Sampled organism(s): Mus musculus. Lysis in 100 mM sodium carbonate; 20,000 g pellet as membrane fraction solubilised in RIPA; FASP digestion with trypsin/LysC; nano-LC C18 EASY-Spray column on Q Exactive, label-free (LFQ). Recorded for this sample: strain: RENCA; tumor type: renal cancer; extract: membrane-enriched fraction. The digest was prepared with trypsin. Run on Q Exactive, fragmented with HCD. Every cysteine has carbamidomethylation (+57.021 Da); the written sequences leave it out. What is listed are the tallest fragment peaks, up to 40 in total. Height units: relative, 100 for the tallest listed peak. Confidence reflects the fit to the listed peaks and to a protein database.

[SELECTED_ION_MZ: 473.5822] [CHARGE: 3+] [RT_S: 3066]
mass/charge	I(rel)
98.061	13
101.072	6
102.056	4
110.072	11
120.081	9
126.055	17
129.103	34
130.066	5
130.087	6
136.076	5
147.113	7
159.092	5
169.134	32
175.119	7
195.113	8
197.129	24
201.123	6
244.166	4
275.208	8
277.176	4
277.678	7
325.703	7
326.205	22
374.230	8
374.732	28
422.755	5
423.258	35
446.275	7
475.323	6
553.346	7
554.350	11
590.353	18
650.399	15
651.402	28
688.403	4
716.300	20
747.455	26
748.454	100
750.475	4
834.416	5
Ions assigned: y1-H2O (129.103) | y1-NH3 (130.087) | y1 (147.113) | Imm-W (159.092) | y2 (275.208) | y4 (475.323) | y5 (590.353) | b6 (716.300)
Assignment: KGDWNDIDSIKK
Est. probability: 90%
PTMs: none
Theoretical neutral mass: 1417.7201 Da
Intensity explained: 18%
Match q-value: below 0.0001
Organism: Mus musculus